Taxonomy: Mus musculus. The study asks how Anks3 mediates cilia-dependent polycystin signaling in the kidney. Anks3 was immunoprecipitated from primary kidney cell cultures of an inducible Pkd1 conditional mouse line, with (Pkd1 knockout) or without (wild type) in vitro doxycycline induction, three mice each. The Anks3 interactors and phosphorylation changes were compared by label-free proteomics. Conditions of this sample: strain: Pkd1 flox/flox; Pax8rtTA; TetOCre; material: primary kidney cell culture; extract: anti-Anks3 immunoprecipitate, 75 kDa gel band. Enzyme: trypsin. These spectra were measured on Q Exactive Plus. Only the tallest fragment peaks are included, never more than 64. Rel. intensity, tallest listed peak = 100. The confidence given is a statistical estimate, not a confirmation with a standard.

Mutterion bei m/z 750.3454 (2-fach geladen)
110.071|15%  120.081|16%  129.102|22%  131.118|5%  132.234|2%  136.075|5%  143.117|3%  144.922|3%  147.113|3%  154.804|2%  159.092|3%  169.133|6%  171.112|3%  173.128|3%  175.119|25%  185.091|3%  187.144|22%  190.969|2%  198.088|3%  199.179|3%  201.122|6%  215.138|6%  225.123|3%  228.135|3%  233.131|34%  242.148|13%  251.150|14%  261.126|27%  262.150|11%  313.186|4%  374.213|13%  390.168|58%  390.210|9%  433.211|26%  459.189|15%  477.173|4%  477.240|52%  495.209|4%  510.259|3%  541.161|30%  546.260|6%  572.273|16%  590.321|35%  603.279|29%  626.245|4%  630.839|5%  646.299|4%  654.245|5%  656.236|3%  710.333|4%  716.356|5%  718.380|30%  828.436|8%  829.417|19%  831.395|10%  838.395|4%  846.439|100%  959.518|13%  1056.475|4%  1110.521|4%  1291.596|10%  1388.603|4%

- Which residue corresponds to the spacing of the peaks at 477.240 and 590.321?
  The residue matching the gap of 113.081 is leucine or isoleucine (L/I), residue mass 113.084.

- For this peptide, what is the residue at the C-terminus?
  Residue: arginine (R).

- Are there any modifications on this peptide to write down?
  Yes, record oxidation on M1 and trioxidation on C4.

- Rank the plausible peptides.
  M(ox)IEC(triox)IQQLSQSR
How sure: 0.90

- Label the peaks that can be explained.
  y1 175.119 | y2 262.150 | y3 390.210 | y4 477.240 | y5 590.321 | y6 718.380 | y7 846.439 | y8 959.518 | y9 1110.521 | b2 261.126 | b3 390.168 | b4 541.161 | b5 654.245 | y7-H2O 828.436 | y7-NH3 829.417 | a2 233.131 | int(LS-CO) 173.128 | int(LS) 201.122 | int(IQ) 242.148